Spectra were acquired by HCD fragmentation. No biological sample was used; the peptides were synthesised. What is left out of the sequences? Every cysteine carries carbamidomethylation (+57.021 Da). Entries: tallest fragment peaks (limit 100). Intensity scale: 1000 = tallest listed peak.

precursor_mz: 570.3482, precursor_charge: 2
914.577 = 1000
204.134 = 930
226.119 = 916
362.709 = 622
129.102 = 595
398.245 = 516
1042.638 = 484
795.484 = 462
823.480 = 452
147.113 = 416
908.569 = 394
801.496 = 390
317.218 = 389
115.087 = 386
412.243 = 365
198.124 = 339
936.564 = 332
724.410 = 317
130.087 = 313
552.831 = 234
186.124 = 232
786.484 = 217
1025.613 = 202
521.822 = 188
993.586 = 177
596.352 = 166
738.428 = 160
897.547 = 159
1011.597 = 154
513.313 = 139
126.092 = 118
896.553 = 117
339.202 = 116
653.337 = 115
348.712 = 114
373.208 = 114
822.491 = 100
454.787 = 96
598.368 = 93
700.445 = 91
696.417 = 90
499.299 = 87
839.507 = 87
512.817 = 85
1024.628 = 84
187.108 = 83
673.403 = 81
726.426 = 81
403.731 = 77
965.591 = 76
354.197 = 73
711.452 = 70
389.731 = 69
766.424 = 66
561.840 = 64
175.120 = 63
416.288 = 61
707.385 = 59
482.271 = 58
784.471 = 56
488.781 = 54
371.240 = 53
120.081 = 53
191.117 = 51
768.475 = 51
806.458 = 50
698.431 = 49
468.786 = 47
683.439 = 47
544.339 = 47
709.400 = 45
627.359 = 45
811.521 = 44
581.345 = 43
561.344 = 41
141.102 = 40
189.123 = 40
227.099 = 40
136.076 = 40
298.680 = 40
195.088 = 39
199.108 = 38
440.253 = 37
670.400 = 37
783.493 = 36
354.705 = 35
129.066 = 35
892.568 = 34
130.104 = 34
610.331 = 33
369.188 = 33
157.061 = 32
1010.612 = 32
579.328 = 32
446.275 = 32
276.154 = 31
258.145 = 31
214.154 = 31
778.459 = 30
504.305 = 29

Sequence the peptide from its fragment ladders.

Precursor neutral mass is 1138.682 Da (m/z 570.3482, charge state 2+).

y ladder, read from the C-terminal end, beginning with water plus a proton (19.018):
y1 147.113: +128.095 = K
y2 204.134: +57.021 = G
y3 317.218: +113.084 = L/I
y4 416.288: +99.070 = V
y6 700.445: +284.157 = possibly Q + R
y7 801.496: +101.051 = T
y8 914.577: +113.081 = L/I
y9 1042.638: +128.061 = Q
From the last y ion up to MH+: 97.05 = P

With a proton (1.007) as the starting point, the b ladder from the N-terminus reads:
b2 226.119: +225.112 = possibly P + Q
b3 339.202: +113.083 = L/I
b4 440.253: +101.051 = T
b5 596.352: +156.099 = R
b6 724.410: +128.058 = Q
b7 823.480: +99.070 = V
b8 936.564: +113.084 = L/I
b9 993.586: +57.022 = G
Mass difference, last b ion to MH+ minus H2O: 128.09 = K

PQLTRQVLGK matches; calculated mass 1138.682 Da. These steps cannot tell L from I.

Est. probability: 0.99
Matched peaks: {"147.113": "y1 +K", "204.134": "y2 +G", "317.218": "y3 +L", "416.288": "y4 +V", "700.445": "y6 +RQ", "801.496": "y7 +T", "914.577": "y8 +L", "1042.638": "y9 +Q", "521.822": "y9++", "226.119": "b2 +PQ", "339.202": "b3 +L", "440.253": "b4 +T", "596.352": "b5 +R", "298.680": "b5++", "724.410": "b6 +Q", "362.709": "b6++", "823.480": "b7 +V", "412.243": "b7++", "936.564": "b8 +L", "468.786": "b8++", "993.586": "b9 +G", "129.102": "y1-H2O", "130.087": "y1-NH3", "186.124": "y2-H2O", "187.108": "y2-NH3", "784.471": "y7-NH3", "897.547": "y8-NH3", "1024.628": "y9-H2O", "1025.613": "y9-NH3", "512.817": "y9-H2O++", "513.313": "y9-NH3++", "579.328": "b5-NH3", "707.385": "b6-NH3", "354.197": "b6-NH3++", "806.458": "b7-NH3", "403.731": "b7-NH3++", "488.781": "b9-NH3++", "198.124": "a2", "696.417": "a6", "795.484": "a7", "908.569": "a8", "965.591": "a9", "561.344": "p-H2O++", "561.840": "p-NH3++", "371.240": "internal-LTR", "499.299": "internal-QLTR", "130.104": "y1-H2O isotope"}